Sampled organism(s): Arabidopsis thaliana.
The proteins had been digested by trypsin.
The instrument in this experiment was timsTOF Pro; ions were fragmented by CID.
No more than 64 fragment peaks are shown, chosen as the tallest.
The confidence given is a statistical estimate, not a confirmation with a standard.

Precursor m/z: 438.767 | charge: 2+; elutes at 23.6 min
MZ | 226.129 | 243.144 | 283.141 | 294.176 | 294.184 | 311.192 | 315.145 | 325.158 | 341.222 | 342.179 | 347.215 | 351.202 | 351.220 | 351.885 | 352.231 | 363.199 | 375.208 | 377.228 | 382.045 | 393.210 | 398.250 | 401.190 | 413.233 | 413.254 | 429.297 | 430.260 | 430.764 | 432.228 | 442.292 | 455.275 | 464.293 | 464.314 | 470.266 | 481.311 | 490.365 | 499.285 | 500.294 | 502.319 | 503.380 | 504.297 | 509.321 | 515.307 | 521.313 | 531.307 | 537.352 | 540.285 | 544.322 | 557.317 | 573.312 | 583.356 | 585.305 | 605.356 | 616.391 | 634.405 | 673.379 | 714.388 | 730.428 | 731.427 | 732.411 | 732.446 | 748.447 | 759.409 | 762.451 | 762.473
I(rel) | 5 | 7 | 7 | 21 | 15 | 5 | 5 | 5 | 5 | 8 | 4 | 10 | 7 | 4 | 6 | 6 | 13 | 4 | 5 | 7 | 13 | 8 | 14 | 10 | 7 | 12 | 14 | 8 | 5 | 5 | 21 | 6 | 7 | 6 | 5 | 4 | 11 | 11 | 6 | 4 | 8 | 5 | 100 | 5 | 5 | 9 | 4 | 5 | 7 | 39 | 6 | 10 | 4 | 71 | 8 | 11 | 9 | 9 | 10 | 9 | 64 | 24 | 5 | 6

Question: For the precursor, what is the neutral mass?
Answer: In daltons, 875.519, from (m/z − 1.00728) × 2.

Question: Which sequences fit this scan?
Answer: KNLGGLFK
ID confidence: 0.99

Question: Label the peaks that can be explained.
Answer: y2 = 294.184, y4 = 464.293, y5 = 521.313, y6 = 634.405, y7 = 748.447, b2 = 243.144, b4 = 413.254, b5 = 470.266, b6 = 583.356, b7 = 730.428, y7-NH3 = 731.427, precursor-NH3²⁺ = 430.260, int(LGGL) = 341.222, int(NLGG) = 342.179, int(GGLF) = 375.208

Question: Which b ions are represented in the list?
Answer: b2, b4, b5, b6 and b7.

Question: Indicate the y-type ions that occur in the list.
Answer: y2, y4, y5, y6 and y7.

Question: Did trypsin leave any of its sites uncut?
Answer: Missed cleavage count: 1; located after K1.